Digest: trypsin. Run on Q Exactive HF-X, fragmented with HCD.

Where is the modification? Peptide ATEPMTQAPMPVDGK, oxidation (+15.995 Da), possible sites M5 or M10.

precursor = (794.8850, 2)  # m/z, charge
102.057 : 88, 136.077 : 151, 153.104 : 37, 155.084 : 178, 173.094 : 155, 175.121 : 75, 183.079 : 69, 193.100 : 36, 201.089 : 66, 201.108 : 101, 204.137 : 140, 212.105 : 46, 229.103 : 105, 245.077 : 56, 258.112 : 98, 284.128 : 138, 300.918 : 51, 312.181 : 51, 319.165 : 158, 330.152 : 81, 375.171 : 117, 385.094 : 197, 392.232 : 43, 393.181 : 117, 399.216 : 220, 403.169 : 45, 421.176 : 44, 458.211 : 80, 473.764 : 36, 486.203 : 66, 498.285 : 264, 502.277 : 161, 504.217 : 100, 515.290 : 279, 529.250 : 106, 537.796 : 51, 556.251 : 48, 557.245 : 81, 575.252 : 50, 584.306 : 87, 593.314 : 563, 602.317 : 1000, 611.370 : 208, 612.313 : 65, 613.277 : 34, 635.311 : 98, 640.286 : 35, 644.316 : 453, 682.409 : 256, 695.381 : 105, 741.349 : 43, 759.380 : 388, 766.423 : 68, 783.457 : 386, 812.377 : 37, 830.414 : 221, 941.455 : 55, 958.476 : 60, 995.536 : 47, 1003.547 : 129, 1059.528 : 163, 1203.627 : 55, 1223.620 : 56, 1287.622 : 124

Putting the modification on M10 matches y7 at 759.380, y8 at 830.414 and y10 at 1059.528; putting it on M5 does not. M10 is the modified position, so the peptide reads ATEPMTQAPM[Oxidation]PVDGK.

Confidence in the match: confident
Identified fragments: 102.057: immonium E, 155.084: b2-H2O, 173.094: b2, 204.137: y2, 284.128: b3-H2O, 319.165: y3, 330.152: internal PMT, 458.211: internal PMTQ, 515.290: y5, 529.250: internal PMTQA, 556.251: internal PM[Oxidation]PVD, 612.313: y12-CH4SO^2, 613.277: b6-H2O, 635.311: y12-H2O^2, 644.316: y12^2, 695.381: y7-CH4SO, 759.380: y7, 766.423: y8-CH4SO, 812.377: b8-H2O, 830.414: y8, 941.455: y9-NH3, 958.476: y9, 1059.528: y10, 1223.620: y12-CH4SO, 1287.622: y12